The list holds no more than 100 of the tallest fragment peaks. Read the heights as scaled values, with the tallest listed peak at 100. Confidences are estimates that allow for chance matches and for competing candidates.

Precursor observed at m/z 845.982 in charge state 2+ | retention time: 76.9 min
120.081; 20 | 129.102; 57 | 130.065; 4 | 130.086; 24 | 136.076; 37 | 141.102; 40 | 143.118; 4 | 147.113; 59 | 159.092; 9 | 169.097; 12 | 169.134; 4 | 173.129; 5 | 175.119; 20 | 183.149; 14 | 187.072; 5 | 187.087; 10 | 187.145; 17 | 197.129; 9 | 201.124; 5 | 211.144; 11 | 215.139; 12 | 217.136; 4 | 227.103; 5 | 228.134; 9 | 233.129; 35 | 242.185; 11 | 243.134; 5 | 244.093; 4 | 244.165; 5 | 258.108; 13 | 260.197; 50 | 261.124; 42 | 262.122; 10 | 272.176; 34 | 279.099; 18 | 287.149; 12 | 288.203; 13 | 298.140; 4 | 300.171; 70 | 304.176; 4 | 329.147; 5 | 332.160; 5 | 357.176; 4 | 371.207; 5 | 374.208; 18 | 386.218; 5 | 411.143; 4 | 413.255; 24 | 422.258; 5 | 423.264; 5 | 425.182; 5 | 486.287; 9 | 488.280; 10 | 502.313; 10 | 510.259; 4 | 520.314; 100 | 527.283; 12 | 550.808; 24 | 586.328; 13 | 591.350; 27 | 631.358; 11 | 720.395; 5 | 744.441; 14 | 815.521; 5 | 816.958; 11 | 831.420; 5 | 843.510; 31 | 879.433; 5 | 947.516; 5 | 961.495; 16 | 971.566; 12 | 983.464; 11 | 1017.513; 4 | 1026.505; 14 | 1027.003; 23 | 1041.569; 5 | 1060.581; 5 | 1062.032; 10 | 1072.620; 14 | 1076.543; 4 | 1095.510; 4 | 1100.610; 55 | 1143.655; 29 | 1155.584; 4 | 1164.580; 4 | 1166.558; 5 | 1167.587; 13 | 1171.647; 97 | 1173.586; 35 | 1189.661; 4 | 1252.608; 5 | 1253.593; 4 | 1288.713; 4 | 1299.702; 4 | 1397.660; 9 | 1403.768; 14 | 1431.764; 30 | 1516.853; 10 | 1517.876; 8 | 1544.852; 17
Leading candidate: FRVVELVQEAPYLK [almost certain, 99%]
Mods: none
Elemental formula: C80H127N19O21
Calculated monoisotopic mass: 1689.9454 Da
Matched intensity: 67%
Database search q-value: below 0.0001
Measured neutral mass: 1689.949 Da
Residues whose order the peaks leave open: F1-R2
Fragment annotation:
immonium F: 120.08
y1-18: 129.10
y1-17: 130.09
immonium Y: 136.08
int(AP-28): 141.10
y1: 147.11
int(AP): 169.10
int(EL-28): 215.14
int(VQ): 228.13
int(PY-28): 233.13
y2-18: 242.19
int(EL): 243.13
int(QE): 258.11
y2: 260.20
int(PY): 261.12
b2-17: 287.15
int(EAP): 298.14
b2: 304.18
int(QEA): 329.15
int(APY): 332.16
int(VQE): 357.18
int(PYL): 374.21
b3-17: 386.22
b7-18^2: 413.26
b7^2: 422.26
y3: 423.26
b8^2: 486.29
b4: 502.31
y4: 520.31
b9^2: 550.81
b10^2: 586.33
y5: 591.35
b5: 631.36
y6: 720.40
b6: 744.44
y7-17: 831.42
b7: 843.51
y8: 947.52
b8: 971.57
a9: 1072.62
b9: 1100.61
a10: 1143.66
b10: 1171.65
y11: 1288.71
a12: 1403.77
b12: 1431.76
a13: 1516.85
b13: 1544.85

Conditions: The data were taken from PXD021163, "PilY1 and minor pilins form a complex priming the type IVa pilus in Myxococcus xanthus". Biological source: Myxococcus xanthus DK 1622. Sample conditions: strain: DK1622 derivative. Peptides were produced with trypsin as the protease. Note that the instrument was Q Exactive.